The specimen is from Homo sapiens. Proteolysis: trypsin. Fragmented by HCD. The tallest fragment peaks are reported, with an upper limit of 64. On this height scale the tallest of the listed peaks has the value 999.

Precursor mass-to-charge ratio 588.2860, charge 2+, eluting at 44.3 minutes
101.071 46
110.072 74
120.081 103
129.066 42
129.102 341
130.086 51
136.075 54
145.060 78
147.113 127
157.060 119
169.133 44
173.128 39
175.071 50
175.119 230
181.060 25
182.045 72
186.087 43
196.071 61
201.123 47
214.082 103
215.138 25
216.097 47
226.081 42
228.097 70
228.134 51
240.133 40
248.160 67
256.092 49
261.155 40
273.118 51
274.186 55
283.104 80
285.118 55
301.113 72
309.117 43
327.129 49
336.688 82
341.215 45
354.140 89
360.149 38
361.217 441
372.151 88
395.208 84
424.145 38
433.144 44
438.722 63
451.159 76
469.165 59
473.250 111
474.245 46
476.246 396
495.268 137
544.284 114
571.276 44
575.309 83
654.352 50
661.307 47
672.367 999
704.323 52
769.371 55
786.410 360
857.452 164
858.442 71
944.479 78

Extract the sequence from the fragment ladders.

Precursor record: m/z 588.2860 | charge 2+ | neutral mass 1174.557 Da.

y ions: C-terminus first, starting mass water plus a proton (19.018):
y1 175.119: +156.101 = R
y2 274.186: +99.067 = V
y3 361.217: +87.031 = S
y4 476.246: +115.029 = possibly D
y5 575.309: +99.063 = V
y6 672.367: +97.058 = P
y7 786.410: +114.043 = N
y8 857.452: +71.042 = A
y9 944.479: +87.027 = S
How far from the last y ion to MH+? 231.09 = a gap that fits A + C(+57.02) (order open)

That gives [gap 231.09]SANPV[gap 115.029]SVR; these steps do not settle the rest.

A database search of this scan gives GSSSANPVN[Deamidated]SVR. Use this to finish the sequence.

- GSS: calculated 231.086, observed 231.09
- N[Deamidated]: calculated 115.027, observed 115.029
Calculated mass 1174.558 Da; observed 1174.557 Da.

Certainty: confident, 99%
Peak annotations:
ion	m/z
y6	672.367
y3	361.217
y4	476.246
y7	786.410
y1	175.119
y8	857.452
internal-SS-H2O	157.060
b3-H2O	214.082
b5-H2O	372.151
y5	575.309
y6++	336.688
y9	944.479
b2	145.060
b4-H2O	301.113
y2	274.186
internal-SAN	273.118
internal-SS	175.071
y6-H2O	654.352
internal-AN	186.087
internal-SSAN	360.149